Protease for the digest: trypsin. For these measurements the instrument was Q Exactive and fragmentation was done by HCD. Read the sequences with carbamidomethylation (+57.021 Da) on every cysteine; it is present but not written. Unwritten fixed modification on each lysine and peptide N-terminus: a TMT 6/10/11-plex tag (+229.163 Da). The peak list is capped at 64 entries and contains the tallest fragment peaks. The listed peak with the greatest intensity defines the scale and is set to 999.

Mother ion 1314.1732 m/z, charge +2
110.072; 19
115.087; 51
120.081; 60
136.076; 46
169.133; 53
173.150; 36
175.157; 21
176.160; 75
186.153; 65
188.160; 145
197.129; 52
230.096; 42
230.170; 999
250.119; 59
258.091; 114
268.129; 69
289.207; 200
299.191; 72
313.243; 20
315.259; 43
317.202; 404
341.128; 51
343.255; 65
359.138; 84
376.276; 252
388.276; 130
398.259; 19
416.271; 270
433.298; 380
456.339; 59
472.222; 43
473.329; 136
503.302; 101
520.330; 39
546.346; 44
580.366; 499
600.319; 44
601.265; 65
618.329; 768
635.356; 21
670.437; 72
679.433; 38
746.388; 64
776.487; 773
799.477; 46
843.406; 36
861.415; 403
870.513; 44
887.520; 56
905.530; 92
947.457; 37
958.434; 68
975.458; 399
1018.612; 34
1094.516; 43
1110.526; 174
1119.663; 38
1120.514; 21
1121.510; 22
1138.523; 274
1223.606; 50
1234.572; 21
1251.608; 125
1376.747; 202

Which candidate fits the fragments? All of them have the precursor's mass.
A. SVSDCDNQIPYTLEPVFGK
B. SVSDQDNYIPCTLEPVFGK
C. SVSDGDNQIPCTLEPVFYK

Candidate B. Matched ions (b and y): 12 for A, 18 for B and 5 for C.

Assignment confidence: 0.99
Fragment annotation:
mz,ion
376.276,y1
433.298,y2
580.366,y3
679.433,y4
776.487,y5
905.530,y6
1018.612,y7
1119.663,y8
1376.747,y10
317.202,b1
416.271,b2
503.302,b3
618.329,b4
746.388,b5
861.415,b6
975.458,b7
1138.523,b8
1251.608,b9
887.520,y6-H2O
398.259,b2-H2O
600.319,b4-H2O
843.406,b6-H2O
958.434,b7-NH3
1120.514,b8-H2O
1234.572,b9-NH3
289.207,a1
388.276,a2
947.457,a7
1110.526,a8
1223.606,a9
169.133,internal PV-CO
197.129,internal PV
230.096,internal PC-CO
258.091,internal PC
341.128,internal PCT-H2O
359.138,internal PCT
472.222,internal IPCT
601.265,internal PCTLE
120.081,F immonium
136.076,Y immonium
230.170,whole tag
1121.510,b8-H2O iso1